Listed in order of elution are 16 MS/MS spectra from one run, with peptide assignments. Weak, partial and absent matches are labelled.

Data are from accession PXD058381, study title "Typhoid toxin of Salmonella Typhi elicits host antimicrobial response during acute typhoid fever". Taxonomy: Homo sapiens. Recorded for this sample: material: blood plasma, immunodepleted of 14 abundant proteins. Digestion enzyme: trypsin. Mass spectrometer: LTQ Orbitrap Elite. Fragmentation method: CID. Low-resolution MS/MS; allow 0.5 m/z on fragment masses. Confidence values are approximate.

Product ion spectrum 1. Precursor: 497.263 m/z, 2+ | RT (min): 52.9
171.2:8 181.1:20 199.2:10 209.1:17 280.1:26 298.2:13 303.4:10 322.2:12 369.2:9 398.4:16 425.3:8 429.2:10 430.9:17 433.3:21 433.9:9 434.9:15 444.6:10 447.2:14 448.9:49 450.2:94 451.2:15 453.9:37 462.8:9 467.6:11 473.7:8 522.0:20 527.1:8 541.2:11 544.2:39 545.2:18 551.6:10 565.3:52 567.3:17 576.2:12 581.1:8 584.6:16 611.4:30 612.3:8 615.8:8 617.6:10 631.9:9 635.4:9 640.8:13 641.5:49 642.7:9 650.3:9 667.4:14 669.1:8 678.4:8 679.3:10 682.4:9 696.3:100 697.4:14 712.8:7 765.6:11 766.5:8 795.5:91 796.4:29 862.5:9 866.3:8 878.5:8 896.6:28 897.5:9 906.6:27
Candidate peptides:
1) PTVMDFRK 99%
Source protein: Apolipoprotein B-100 (APOB, P04114)
Observed mass: 992.511 Da
Cleavage: one end was not made by the enzyme
What each peak is: a2 171.2, b2-H2O 181.1, b2 199.2, b3-H2O 280.1, b3 298.2, y6^2 398.4, b4 429.2, y7^2 448.9, y3 450.2, y3 isotope 451.2, b5-NH3 527.1, b5 544.2, b5 isotope 545.2, y4 565.3, y5-NH3 679.3, y5 696.3, y5 isotope 697.4, y6 795.5, y6 isotope 796.4, y7-H2O 878.5, y7 896.6, y7 isotope 897.5

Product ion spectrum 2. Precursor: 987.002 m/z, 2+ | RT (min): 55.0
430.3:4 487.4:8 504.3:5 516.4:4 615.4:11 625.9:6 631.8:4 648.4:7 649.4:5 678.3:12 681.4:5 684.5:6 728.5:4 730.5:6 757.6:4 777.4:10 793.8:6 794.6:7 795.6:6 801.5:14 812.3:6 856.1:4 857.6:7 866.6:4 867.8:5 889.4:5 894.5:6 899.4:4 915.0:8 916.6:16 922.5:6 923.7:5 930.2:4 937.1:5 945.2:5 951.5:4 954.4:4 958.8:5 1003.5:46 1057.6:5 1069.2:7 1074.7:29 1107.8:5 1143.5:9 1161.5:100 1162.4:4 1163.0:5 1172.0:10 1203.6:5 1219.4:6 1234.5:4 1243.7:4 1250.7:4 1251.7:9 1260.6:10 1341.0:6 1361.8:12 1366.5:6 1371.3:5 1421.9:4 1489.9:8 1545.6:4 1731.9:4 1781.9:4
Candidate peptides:
1) QLLEQTVSASDADQQALR 99%
Source protein: Inter-alpha-trypsin inhibitor heavy chain H4 (ITIH4, Q14624)
Observed mass: 1971.989 Da
Cleavage: one end was not made by the enzyme
What each peak is: y4 487.4, y5 615.4, y13^2 681.4, y6 730.5, b7-H2O 794.6, y7 801.5, y16^2 866.6, y8 916.6, y9 1003.5, b10 1057.6, y10 1074.7, y11-H2O 1143.5, y11 1161.5, y11 isotope 1162.4, y12 1260.6, y13 1361.8, y16 1731.9, b17-NH3 1781.9

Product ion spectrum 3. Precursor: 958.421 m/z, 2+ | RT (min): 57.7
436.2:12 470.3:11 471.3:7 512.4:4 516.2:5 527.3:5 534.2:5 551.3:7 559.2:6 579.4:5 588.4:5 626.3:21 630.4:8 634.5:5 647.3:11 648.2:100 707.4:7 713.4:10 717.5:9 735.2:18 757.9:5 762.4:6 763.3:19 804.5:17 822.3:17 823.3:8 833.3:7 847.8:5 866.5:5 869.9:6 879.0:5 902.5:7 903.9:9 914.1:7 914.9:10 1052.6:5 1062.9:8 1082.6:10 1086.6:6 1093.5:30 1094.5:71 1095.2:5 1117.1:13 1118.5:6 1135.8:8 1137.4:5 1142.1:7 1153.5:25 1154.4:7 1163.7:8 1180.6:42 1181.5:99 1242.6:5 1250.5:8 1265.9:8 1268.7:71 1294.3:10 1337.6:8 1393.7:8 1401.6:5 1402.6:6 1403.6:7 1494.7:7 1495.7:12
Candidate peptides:
1) FLC(cam)TGGVSPYADPN(deam)TC(cam)R 90%
Source protein: Complement factor B (CFB, P00751)
Observed mass: 1914.827 Da
What each peak is: y3 436.2, y4-NH3 534.2, b5 579.4, y5-H2O 630.4, y5 648.2, a7 707.4, b7-H2O 717.5, b7 735.2, y6 763.3, b8-H2O 804.5, b8 822.3, b8 isotope 823.3, b10 1082.6, y9 1094.5, b11 1153.5, b11 isotope 1154.4, y10 1181.5, b12-H2O 1250.5, b12 1268.7, y14 1495.7

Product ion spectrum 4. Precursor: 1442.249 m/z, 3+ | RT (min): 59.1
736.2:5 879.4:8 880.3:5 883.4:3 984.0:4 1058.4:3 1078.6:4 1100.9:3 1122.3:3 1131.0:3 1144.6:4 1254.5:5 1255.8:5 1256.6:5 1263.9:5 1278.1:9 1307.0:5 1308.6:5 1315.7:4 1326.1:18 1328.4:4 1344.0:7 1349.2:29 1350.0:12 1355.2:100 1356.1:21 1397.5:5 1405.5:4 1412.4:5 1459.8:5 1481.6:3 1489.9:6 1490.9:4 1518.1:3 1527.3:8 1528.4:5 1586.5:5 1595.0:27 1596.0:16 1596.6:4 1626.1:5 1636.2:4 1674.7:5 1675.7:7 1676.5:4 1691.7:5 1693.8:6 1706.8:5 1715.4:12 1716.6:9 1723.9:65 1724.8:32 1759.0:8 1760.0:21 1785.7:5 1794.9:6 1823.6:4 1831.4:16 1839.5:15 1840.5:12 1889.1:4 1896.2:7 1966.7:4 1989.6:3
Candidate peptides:
1) FDPC(cam)QC(cam)APC(cam)PNN(deam)GRPTLSGTEC(cam)LC(cam)VC(cam)QSGTYGENC(cam)EK 35%
2) anything else 65%
Observed mass: 4323.725 Da
What each peak is: y6 736.2, b7 879.4, b7 isotope 880.3, y10 1144.6, y11-H2O 1254.5, y35^3 1355.2, b24^2 1397.5, y26^2 1489.9, b26^2 1527.3, y28^2 1595.0, y14-NH3 1674.7, b14 1675.7, y14 1691.7, y30^2 1723.9, y32^2 1839.5

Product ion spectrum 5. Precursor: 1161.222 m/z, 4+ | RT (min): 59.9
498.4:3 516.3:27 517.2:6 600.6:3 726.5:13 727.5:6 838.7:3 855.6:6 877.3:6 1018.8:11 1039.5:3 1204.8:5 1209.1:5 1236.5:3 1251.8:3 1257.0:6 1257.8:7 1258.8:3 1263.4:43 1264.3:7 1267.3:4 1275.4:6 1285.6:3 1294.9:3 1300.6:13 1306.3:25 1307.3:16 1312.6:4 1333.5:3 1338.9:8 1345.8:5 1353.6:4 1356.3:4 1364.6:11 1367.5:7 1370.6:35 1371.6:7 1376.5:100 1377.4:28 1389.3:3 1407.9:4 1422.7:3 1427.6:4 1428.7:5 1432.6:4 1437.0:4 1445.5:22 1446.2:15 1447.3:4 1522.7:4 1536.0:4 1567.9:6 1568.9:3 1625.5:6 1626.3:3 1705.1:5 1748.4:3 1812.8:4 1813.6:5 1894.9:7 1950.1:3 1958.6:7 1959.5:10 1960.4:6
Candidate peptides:
1) HLVC(cam)N(deam)GDQDC(cam)LDGSDEDDC(cam)EDVRAIDEDC(cam)SQYEPIPGSQK 50%
2) HLVC(cam)NGDQDC(cam)LDGSDEDDC(cam)EDVR(cit)AIDEDC(cam)SQYEPIPGSQK 15%
3) anything else 35%
Too few site-determining ions to place the modification firmly.
Observed mass: 4640.859 Da
What each peak is (top candidate): y5-H2O 498.4, y5 516.3, y5 isotope 517.2, y7 726.5, y7 isotope 727.5, y8 855.6, y9 1018.8, b32^3 1263.4, b33-H2O^3 or b33-NH3^3 1300.6, b33^3 1306.3, b23^2 1353.6, y23^2 1356.3, b35-H2O^3 1370.6, b35^3 1376.5, b24^2 1389.3, b12 1428.7, b25^2 1445.5, y26^2 1536.0, b27^2 1567.9, b29^2 1705.1, b31^2 1812.8

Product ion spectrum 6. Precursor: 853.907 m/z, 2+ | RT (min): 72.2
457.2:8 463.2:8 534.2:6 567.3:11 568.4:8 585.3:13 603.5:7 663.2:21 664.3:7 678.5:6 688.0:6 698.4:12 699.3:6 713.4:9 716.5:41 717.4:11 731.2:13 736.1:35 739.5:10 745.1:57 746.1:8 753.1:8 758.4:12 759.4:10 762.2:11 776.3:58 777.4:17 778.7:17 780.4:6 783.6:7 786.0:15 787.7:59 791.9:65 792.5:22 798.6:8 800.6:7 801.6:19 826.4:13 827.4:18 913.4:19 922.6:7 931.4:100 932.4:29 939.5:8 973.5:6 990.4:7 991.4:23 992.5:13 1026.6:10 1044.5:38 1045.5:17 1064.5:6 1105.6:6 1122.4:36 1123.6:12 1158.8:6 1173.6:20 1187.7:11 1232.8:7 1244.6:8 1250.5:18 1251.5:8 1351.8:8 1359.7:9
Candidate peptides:
1) ALYDAELSQMQTHIS 99%
Observed mass: 1705.799 Da
Cleavage: one end was not made by the enzyme
What each peak is: y4 457.2, b4 463.2, b5 534.2, y5-H2O 567.3, y5 585.3, b6 663.2, b6 isotope 664.3, y6 716.5, y6 isotope 717.4, b13^2 745.1, b7 776.3, b7 isotope 777.4, y8-H2O 913.4, y8 931.4, y8 isotope 932.4, b9-H2O 973.5, b9 991.4, b9 isotope 992.5, y9 1044.5, y9 isotope 1045.5, b10 1122.4, b10 isotope 1123.6, y10 1173.6, y11 1244.6, b11 1250.5, b11 isotope 1251.5

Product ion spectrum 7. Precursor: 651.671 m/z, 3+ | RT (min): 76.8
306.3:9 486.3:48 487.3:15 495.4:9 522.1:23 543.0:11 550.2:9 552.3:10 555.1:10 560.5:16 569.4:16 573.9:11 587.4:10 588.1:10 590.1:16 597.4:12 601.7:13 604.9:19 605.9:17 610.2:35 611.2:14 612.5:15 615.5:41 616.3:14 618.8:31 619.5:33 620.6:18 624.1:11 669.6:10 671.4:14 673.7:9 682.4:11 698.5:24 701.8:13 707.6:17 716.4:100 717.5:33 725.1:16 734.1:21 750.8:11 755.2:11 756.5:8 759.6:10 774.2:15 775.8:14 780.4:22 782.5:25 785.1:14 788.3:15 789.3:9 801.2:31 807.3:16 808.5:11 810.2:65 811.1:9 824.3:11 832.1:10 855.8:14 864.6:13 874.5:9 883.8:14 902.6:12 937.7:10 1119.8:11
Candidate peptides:
1) WFTC(cam)VLKDSVTETLPR via the M+1 peak 99%
Source protein: Coagulation factor XI (F11, P03951)
Observed mass: 1951.991 Da (M+1 peak)
What each peak is: y4 486.3, y4 isotope 487.3, b9^2 569.4, y5-H2O 597.4, y5 615.5, y5 isotope 616.3, b10^2 618.8, b11^2 669.6, y6 716.4, y6 isotope 717.5, b12^2 734.1, y13^2 759.6, y14-H2O^2 801.2, b6 807.3, b6 isotope 808.5, y14^2 810.2, y15^2 883.8, y8 902.6

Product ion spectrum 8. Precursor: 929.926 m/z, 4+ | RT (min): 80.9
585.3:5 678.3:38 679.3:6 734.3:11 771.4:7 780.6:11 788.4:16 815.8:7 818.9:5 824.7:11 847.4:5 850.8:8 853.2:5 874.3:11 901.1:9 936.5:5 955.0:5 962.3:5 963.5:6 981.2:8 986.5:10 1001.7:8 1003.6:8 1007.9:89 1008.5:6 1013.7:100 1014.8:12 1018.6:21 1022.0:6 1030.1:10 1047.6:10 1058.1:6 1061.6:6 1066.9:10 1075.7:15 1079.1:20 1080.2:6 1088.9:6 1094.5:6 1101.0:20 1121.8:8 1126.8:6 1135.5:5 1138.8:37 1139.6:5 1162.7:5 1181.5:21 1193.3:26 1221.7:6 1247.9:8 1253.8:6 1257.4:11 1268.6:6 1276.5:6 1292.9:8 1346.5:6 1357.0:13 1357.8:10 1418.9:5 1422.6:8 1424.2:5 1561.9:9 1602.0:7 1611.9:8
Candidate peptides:
1) ADKTYVPPPFSQDLFTFHADM(ox)C(cam)QSQNEELQR via the M+1 peak 98%
Source protein: Afamin (AFM, P43652)
Observed mass: 3715.675 Da (M+1 peak)
What each peak is: b6 678.3, b6 isotope 679.3, b14^2 780.6, y6 788.4, y15^2 955.0, y24^3 981.2, y8-NH3 986.5, y8 1003.6, y25^3 1013.7, y17^2 1079.1, b28^3 or y27^3 1101.0, y18^2 1135.5, b29^3 1138.8, b30^3 1181.5, y19^2 1193.3, y20^2 1257.4, b23^2 1357.0, y23^2 1422.6

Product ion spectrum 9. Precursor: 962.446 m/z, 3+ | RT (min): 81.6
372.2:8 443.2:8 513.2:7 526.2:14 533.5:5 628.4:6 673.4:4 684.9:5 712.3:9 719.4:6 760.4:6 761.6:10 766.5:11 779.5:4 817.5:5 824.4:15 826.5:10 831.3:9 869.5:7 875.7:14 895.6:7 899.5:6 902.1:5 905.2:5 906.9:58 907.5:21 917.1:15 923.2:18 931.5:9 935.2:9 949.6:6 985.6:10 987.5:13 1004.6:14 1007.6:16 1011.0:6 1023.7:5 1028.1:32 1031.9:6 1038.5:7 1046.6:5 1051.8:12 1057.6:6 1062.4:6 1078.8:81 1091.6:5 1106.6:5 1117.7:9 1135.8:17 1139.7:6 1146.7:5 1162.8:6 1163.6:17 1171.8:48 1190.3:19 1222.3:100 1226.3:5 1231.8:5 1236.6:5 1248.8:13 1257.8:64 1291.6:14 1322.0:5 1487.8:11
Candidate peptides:
1) (fo)-SGAQATWTELPWPHEKVDGALC(cam)M(ox)EK 25%
2) S(fo)GAQATWTELPWPHEKVDGALC(cam)M(ox)EK 5%
3) anything else 70%
Too few site-determining ions to place the modification firmly.
Observed mass: 2884.316 Da
What each peak is (top candidate): b4 372.2, b5 443.2, b6-H2O 526.2, b7-H2O 712.3, y7 824.4, b8 831.3, y15^2 906.9, y17^2 1028.1, y9 1038.5, y18^2 1078.8, y19^2 1171.8, y20^2 1222.3, y21-H2O^2 1248.8, y21^2 1257.8

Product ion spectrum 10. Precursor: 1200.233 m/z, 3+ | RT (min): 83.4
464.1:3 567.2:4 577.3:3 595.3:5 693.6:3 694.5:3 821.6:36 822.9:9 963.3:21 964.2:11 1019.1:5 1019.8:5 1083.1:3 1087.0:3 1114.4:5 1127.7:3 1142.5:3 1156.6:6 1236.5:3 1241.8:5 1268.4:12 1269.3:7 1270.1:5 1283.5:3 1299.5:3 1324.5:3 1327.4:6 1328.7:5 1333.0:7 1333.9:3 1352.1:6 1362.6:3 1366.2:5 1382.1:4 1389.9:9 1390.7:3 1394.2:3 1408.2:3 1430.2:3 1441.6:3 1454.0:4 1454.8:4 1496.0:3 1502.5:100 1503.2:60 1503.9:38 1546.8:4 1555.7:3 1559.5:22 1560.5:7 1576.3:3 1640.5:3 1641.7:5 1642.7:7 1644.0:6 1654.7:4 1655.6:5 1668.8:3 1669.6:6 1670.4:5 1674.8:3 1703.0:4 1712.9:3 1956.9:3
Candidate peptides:
1) TC(cam)GYIPELEYGYVQPSVPPYQHGVSVEVNC(cam)R via the M+1 peak 40%
2) TC(cam)GYIPELEYGYVQPSVPPYQ(deam)HGVSVEVNC(cam)R 35%
3) TC(cam)GYIPELEYGYVQ(deam)PSVPPYQHGVSVEVNC(cam)R 5%
4) anything else 20%
Source protein: Complement factor H-related protein 5 (CFHR5, Q9BXR6)
Observed mass: 3597.677 Da (M+1 peak)
What each peak is (top candidate): b4-H2O 464.1, b5-H2O 577.3, b5 595.3, y14^2 or b7 821.6, y17^2 963.3, y10 1156.6, y22^2 1268.4, b11 1283.5, y25^2 1454.0, y26^2 1502.5, y28^2 1640.5, y14 1641.7, y29^2 1668.8, b17 1956.9

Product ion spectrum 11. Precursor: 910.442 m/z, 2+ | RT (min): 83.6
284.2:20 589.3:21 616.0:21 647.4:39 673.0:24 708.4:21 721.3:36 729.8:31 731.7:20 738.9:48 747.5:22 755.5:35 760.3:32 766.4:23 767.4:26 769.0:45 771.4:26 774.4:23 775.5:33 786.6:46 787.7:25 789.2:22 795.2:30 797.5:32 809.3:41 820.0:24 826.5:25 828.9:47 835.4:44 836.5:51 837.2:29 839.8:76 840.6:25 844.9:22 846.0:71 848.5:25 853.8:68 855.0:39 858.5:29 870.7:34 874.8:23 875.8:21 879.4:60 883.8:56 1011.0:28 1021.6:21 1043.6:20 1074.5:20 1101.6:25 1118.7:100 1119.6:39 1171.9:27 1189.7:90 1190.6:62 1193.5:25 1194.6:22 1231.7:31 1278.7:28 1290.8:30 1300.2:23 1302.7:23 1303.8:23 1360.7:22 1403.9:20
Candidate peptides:
1) AADFEDLLSGQGFNAHK 15%
2) TSVQTEDDQ(deam)LIAGQSAR 10%
3) TSVQ(deam)TEDDQLIAGQSAR 5%
4) anything else 70%
Observed mass: 1818.869 Da
What each peak is (top candidate): y2 284.2, y13^2 708.4, y15^2 839.8, y8 858.5, y16^2 874.8

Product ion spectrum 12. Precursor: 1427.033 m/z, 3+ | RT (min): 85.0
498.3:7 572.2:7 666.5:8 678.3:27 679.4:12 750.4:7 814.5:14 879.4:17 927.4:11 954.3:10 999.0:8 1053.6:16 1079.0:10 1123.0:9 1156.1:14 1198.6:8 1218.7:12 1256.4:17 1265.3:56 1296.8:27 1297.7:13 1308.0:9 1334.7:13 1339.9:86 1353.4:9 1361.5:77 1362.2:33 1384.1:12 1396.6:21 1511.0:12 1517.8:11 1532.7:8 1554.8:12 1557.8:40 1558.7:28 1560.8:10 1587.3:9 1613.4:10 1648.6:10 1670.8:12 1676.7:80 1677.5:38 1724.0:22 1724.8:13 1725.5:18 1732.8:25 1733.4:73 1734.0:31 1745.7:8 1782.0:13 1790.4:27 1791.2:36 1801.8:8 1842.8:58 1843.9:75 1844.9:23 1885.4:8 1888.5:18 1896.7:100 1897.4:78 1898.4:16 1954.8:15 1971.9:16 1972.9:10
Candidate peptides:
1) TC(cam)PKPDDLPFSTVVPLKTFYEPGEEITYSC(cam)KPGYVSR via the M+1 peak 90%
Source protein: Beta-2-glycoprotein 1 (APOH, P02749)
Observed mass: 4278.077 Da (M+1 peak)
What each peak is: b18^3 666.5, y6 678.3, y6 isotope 679.4, b7 814.5, b8 927.4, b18^2 999.0, y9 1053.6, y10-H2O 1198.6, b21^2 1218.7, y21^2 1256.4, y35^3 or b35^3 1339.9, y23^2 1361.5, y26^2 1511.0, b14 1557.8, b14 isotope 1558.7, b28^2 1613.4, y14-H2O 1670.8, y29^2 1676.7, y30-H2O^2 1724.0, y30^2 1732.8, y15 1745.7, y31^2 1790.4, y16 1842.8, y16 isotope 1843.9, y33^2 1896.7, y17-NH3 1954.8, y17 1971.9, y17 isotope 1972.9

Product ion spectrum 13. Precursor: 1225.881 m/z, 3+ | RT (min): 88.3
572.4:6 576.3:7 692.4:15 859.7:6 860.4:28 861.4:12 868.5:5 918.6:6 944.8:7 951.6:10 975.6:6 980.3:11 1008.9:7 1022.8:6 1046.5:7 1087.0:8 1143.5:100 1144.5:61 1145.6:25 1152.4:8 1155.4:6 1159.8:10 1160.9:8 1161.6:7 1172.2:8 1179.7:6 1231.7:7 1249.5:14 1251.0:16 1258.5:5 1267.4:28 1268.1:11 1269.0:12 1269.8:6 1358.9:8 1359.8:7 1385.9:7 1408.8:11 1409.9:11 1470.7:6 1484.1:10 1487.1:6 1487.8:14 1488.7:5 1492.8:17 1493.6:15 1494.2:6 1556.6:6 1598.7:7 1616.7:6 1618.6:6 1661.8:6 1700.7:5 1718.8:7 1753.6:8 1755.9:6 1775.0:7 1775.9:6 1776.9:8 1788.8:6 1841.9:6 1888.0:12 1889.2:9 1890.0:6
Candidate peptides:
1) ADDKVYPGEQYTYMLLATEEQSPGEGD(-h2o)GNC(cam)VTR 25%
2) ADDKVYPGEQYTYMLLATEEQSPGEGDGNC(cam)VT(-h2o)R 15%
3) anything else 60%
Too few site-determining ions to place the modification firmly.
Observed mass: 3674.621 Da
What each peak is (top candidate): y11^2 572.4, b6 692.4, y16^2 859.7, y8 860.4, y8 isotope 861.4, y18^2 951.6, b9 975.6, b17^2 980.3, y10 1046.5, y11 1143.5, y11 isotope 1144.5, b20^2 1159.8, b11-NH3 1249.5, b22^2 1267.4, b25^2 1408.8, y14-NH3 1470.7, y14 1487.8, y14 isotope 1488.7, y27^2 1492.8, y15-H2O 1598.7, y15 1616.7, b14 1661.8, y17 1788.8, b16 1888.0, b16 isotope 1889.2

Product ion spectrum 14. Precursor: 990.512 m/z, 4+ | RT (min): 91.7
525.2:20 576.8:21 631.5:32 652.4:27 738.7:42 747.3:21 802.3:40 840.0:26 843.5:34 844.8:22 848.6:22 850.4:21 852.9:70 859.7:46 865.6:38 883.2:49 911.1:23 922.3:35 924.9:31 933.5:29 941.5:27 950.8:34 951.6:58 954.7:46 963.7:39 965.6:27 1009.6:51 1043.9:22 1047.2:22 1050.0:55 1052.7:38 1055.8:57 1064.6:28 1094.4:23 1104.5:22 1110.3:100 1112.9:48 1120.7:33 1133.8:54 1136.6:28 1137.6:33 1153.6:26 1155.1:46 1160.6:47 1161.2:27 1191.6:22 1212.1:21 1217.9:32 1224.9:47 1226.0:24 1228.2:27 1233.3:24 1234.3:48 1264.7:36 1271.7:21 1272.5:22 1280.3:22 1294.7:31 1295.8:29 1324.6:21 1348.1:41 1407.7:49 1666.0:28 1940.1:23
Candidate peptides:
1) EAVEHLQKSELTQQLNALFQDKLGEVNTYAGDLQK via the M+1 peak 98%
Source protein: Apolipoprotein A-IV (APOA4, P06727)
Observed mass: 3958.019 Da (M+1 peak)
What each peak is: y6 631.5, b13^2 747.3, y23^3 865.6, y17^2 963.7, y9 1009.6, y19^2 1055.8, y29^3 1094.4, b29^3 1110.3, y20^2 1112.9, b20^2 1155.1, b21^2 1212.1, y22^2 1233.3, b11 1264.7, b34^3 or y34-NH3^3 1271.7, y12 1294.7, y12 isotope 1295.8, y24^2 1348.1, y13 1407.7

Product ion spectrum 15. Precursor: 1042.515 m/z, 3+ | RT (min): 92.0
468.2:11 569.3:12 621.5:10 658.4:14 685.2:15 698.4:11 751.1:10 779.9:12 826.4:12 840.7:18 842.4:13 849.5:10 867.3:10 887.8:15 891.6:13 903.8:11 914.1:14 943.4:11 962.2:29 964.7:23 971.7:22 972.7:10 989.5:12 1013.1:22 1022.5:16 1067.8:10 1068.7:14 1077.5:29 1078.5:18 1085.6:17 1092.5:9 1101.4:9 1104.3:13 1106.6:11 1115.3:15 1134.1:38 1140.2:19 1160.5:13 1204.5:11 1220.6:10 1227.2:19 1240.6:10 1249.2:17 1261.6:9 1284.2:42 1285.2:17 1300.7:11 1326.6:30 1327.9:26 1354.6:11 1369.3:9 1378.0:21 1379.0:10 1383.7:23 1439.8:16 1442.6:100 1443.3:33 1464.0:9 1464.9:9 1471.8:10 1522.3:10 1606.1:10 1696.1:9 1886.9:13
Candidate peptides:
1) LQETSNWLLSQQQADGSFQDLS(fo)PVIHR 85%
2) anything else 15%
Source protein: Complement C4-B (C4B, P0C0L5)
Observed mass: 3124.523 Da
What each peak is: y5 621.5, b7-NH3 842.4, y7 or y15^2 849.5, b16-H2O^2 891.6, y8 964.7, y19-H2O^2 or b9-NH3 1068.7, y19^2 1077.5, b9 1085.6, y9 1092.5, y20^2 1134.1, y21^2 1227.2, y22^2 1284.2, b11 1300.7, y11 1326.6, y23^2 1327.9, y12 1383.7, y25^2 1442.6, b17 1886.9

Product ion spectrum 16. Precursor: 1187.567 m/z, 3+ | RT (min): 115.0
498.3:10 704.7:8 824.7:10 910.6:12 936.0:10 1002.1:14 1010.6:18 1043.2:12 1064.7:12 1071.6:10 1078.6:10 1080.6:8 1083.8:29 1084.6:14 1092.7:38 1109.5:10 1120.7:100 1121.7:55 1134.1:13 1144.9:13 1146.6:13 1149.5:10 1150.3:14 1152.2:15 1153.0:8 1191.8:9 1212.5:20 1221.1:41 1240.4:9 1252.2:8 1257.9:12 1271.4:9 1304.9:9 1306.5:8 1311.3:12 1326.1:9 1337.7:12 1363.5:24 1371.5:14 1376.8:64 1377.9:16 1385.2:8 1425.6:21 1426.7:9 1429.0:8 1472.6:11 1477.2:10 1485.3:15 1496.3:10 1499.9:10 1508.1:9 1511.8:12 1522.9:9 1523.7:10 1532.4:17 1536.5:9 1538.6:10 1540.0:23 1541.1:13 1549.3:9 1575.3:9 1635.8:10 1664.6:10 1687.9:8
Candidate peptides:
1) DPKEYANQFM(ox)WEYSTNYGQAPLSLLVSYTK via the M+1 peak 60%
2) DP(ox)KEYANQFMWEYSTNYGQAPLSLLVSYTK via the M+1 peak 15%
3) DPKEYANQFMW(ox)EYSTNYGQAPLSLLVSYTK via the M+1 peak 10%
4) anything else 15%
Too few site-determining ions to place the modification firmly.
Source protein: Vitamin D-binding protein (GC, P02774)
Observed mass: 3559.679 Da (M+1 peak)
What each peak is (top candidate): y4 498.3, y8 910.6, b16-H2O^2 1002.1, b17^2 1092.7, y10 1120.7, y10 isotope 1121.7, y11 1191.8, b10 1240.4, b22^2 1326.1, y23^2 1371.5, y13 1376.8, y13 isotope 1377.9, b24^2 1425.6, y24^2 1429.0, y14-NH3 or b26-H2O^2 1522.9, b12-NH3 1538.6, y14 1540.0, y14 isotope 1541.1, b27^2 1575.3